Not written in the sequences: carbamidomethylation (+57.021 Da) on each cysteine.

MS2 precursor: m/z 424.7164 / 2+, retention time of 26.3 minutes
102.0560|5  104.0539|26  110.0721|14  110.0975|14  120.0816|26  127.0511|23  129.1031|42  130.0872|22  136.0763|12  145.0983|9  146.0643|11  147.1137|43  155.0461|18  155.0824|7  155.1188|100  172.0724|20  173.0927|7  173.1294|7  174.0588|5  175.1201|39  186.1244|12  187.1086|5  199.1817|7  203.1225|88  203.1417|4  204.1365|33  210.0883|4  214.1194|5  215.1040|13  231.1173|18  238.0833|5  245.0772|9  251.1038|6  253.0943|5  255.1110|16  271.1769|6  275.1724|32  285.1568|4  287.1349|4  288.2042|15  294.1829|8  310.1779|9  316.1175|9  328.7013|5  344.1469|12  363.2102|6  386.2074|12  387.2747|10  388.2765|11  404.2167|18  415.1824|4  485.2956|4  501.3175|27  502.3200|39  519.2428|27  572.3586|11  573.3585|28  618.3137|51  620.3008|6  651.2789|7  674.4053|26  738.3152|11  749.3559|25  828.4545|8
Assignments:
y1 +K 147.1137
y2 +G 204.1365
y3 +A 275.1724
y4 +E 404.2167
y5 +D 519.2428
y6 +V 618.3137
y7 +M 749.3559
b2 +VM 231.1173
y1-18 129.1031
y1-17 130.0872
y2-18 186.1244
y2-17 187.1086
y4-18 386.2074
a2 203.1225
int. DEA 316.1175
int. VDE 344.1469
int. VDEA 415.1824
imm. E 102.0560
imm. M 104.0539
Matches:
  VMVDEAGK [0.99]
Modifications: none
Chemical formula: C35H61N9O13S
Species: Candida albicans

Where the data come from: Biological source: Candida albicans. Conditions of this sample: material: isolated mitochondria; extract: FASP trypsin digest. The protease here was trypsin. Instrument: LTQ Orbitrap Elite; fragmentation: HCD.